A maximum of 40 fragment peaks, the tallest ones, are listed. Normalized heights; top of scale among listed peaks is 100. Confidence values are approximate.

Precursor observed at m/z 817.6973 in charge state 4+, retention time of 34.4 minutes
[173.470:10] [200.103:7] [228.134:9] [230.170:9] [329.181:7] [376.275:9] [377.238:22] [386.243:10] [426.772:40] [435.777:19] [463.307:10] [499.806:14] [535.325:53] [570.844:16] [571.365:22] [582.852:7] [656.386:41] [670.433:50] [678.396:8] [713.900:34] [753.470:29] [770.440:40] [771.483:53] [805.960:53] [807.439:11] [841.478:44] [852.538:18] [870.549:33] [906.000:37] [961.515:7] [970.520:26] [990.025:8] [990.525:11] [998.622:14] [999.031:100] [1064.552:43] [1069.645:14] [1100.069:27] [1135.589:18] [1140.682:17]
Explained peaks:
* 376.28 = y(1) +K[+229.1629]
* 463.31 = y(2) +S
* 678.40 = y(4) +NT
* 807.44 = y(5) +E
* 582.85 = y(6)^2 +K[+229.1629]
* 656.39 = y(7)^2 +F
* 713.90 = y(8)^2 +D
* 770.44 = y(9)^2 +I
* 805.96 = y(10)^2 +A
* 841.48 = y(11)^2 +A
* 906.00 = y(12)^2 +E
* 970.52 = y(13)^2 +E
* 999.03 = y(14)^2 +G
* 1064.55 = y(15)^2 +M
* 1100.07 = y(16)^2 +A
* 1135.59 = y(17)^2 +A
* 571.37 = b(3) +[+229.1629]-DLL
* 670.43 = b(4) +V
* 771.48 = b(5) +T
* 870.55 = b(6) +V
* 1069.65 = b(8) +QA
* 1140.68 = b(9) +A
* 961.52 = y(13)-H2O^2
* 990.03 = y(14)-H2O^2
* 990.53 = y(14)-NH3^2
* 753.47 = b(5)-H2O
* 852.54 = b(6)-H2O
* 200.10 = int. QA
* 228.13 = int. VQ
* 329.18 = int. TVQ
* 230.17 = whole tag
Proposed peptide: [+229.1629]-DLLVTVQAAMGEEAAIDFK[+229.1629]ENTSK[+229.1629]
P(correct): 0.99
PTMs: a TMT 6/10/11-plex tag on the N-terminus, a TMT 6/10/11-plex tag on K19 and a TMT 6/10/11-plex tag on K24
Calculated monoisotopic mass: 3266.7677 Da
Precursor mass error: -2.3 ppm
Bond coverage: 20 of 23
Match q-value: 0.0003
Protein: Eukaryotic translation initiation factor 5A (CTHT_0029800, G0S8G5)
Species: Chaetomium thermophilum
Observed mass: 3266.760 Da
Residues the ladder does not order: D1-L3, N21-T22

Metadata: Species of origin: Thermochaetoides thermophila. Sample details: strain: CGMCC 3.17990; material: mycelium; medium: CCM medium; time: 3 days growth; temperature: 30, 50 and 55 °C mixed in one TMT set; fraction: 4. The protease here was trypsin. Spectra were acquired by HCD fragmentation; the instrument was Q Exactive Plus.